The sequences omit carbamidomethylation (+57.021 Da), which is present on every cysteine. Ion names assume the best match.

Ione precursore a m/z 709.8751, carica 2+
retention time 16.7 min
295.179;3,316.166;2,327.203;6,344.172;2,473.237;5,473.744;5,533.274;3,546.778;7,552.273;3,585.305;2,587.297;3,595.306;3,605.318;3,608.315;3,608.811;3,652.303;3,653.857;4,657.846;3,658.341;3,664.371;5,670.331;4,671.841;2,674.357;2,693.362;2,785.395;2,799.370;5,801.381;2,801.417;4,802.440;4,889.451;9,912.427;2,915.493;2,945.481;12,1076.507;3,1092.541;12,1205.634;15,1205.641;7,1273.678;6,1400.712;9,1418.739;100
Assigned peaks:
m/z 664.37: y_5+
m/z 801.42: y_6+ +H
m/z 945.48: y_8+ +GS
m/z 473.24: y_8++
m/z 1092.54: y_9+ +F
m/z 546.78: y_9++
m/z 1205.63: y_10+ +L
m/z 327.20: b_3+ +NVL
m/z 533.27: y_4-H2O+
m/z 1418.74: parent+
m/z 473.74: y_8++ 13C
Best hit: NVLFGSHLQEFK, probability 90%
Modified residues: none
Molecular formula: C66H99N17O18
Calculated monoisotopic mass: 1417.7354 Da
Protein: Seventh homolog of septin 1 (SHS1, Q07657)
Location: 310-321
Organism: Saccharomyces cerevisiae
Neutral mass: 1417.736 Da

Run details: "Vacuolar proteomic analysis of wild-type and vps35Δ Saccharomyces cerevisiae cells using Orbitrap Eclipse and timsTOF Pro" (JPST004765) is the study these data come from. Sample organism: Saccharomyces cerevisiae. Recorded for this sample: strain: BY4741; material: isolated vacuoles; genotype: wild type; time: stationary phase. Protease for the digest: trypsin.